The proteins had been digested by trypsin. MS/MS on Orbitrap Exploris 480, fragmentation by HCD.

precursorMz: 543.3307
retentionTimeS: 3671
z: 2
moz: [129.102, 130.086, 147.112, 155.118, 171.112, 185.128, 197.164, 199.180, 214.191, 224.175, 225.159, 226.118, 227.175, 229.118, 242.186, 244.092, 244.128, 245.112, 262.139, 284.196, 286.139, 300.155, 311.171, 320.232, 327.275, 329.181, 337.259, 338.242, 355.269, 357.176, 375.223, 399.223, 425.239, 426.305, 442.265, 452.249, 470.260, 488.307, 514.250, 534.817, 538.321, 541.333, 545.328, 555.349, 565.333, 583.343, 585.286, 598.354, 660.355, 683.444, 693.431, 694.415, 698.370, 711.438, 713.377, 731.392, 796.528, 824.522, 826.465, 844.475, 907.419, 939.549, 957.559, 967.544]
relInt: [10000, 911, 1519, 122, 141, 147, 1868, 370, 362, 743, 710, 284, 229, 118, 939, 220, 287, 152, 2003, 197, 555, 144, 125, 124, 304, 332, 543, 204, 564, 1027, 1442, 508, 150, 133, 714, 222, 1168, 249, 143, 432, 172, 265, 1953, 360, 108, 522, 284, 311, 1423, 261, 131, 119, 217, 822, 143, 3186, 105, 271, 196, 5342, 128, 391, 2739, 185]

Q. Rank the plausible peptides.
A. KLIADGLLDK [99%]

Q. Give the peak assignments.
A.
129.102 y1-H2O
130.086 y1-NH3
147.112 y1
171.112 GL internal
185.128 IA internal
199.180 LI-CO internal
214.191 a2
224.175 b2-H2O
225.159 b2-NH3
227.175 LI internal
229.118 LD internal
242.186 b2
244.092 ADG internal
244.128 y2-H2O
245.112 y2-NH3
262.139 y2
284.196 GLL internal
286.139 DGL internal
300.155 IAD internal
327.275 a3
337.259 b3-H2O
338.242 b3-NH3
355.269 b3
357.176 IADG internal
375.223 y3
399.223 DGLL internal
426.305 b4
488.307 y4
534.817 p-NH3++
541.333 b5
545.328 y5
598.354 b6
660.355 y6
683.444 a7
693.431 b7-H2O
694.415 b7-NH3
711.438 b7
713.377 y7-H2O
731.392 y7
796.528 a8
824.522 b8
826.465 y8-H2O
844.475 y8
939.549 b9
957.559 y9

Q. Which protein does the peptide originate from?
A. Uncharacterized protein (AXG93_4486s1110, A0A176W938), residues 359 to 368; it is shared, with other genes numbering 1.

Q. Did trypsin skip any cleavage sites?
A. 1: after K1.

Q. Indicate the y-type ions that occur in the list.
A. y1, y2, y3, y4, y5, y6, y7, y8 and y9.